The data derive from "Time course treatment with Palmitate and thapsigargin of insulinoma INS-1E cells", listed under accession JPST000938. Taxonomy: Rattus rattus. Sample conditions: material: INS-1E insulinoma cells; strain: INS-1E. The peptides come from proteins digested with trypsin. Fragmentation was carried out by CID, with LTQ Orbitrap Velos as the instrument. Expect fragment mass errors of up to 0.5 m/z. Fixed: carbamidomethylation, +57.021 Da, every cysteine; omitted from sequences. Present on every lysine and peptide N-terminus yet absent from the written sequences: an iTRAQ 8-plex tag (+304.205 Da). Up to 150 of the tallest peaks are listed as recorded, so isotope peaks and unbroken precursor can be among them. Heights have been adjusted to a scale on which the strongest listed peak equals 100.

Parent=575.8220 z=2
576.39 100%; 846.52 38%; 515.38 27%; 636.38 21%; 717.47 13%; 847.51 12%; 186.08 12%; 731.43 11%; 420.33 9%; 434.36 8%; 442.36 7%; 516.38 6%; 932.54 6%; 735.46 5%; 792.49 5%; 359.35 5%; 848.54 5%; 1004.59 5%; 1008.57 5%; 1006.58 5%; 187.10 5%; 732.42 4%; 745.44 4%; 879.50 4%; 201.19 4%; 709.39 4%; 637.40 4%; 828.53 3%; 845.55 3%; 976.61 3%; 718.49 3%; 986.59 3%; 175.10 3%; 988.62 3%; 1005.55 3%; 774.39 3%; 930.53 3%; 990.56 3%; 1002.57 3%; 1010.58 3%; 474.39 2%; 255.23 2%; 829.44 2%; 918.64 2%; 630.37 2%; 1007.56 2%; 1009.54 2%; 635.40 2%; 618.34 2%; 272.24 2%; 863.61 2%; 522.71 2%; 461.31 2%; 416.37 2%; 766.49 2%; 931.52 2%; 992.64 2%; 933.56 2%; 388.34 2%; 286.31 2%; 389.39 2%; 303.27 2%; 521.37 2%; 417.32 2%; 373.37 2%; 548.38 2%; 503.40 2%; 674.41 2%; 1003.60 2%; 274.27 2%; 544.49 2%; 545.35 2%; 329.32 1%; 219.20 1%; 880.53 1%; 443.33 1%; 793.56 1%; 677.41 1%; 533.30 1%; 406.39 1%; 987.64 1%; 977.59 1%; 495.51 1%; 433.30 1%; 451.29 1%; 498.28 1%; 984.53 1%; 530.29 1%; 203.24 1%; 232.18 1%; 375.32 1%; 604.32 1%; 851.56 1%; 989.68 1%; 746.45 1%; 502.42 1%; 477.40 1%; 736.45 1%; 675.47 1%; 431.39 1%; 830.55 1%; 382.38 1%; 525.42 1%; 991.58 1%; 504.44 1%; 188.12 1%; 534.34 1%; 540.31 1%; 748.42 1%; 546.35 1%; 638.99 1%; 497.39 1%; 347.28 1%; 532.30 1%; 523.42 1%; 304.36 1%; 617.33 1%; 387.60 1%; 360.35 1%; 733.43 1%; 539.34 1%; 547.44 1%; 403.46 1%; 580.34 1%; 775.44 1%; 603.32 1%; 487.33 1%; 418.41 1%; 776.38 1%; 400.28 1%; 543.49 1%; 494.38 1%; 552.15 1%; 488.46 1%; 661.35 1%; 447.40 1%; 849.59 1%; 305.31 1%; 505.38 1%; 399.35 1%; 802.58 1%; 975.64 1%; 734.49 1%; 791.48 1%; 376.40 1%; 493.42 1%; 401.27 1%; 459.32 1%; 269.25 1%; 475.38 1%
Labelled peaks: 175.10: y_1; 303.27: y_2; 416.37: y_3; 515.38: y_4; 630.37: y_5; 717.47: y_6; 359.35: y_6^2+; 434.36: b_1; 521.37: b_2; 636.38: b_3; 735.46: b_4; 848.54: b_5; 976.61: b_6; 618.34: b_3-H2O; 516.38: y_4 isotope; 637.40: b_3 isotope; 718.49: y_6 isotope; 736.45: b_4 isotope; 849.59: b_5 isotope; 977.59: b_6 isotope
Match: ESDVLQR
How sure: 0.98
Chemical formula: C41[13C]7H83N14[15N]O17 | Intensity explained: 23% | Bond coverage: 6 of 6 | Neutral mass: 1149.629 Da | Order not shown by the fragments: none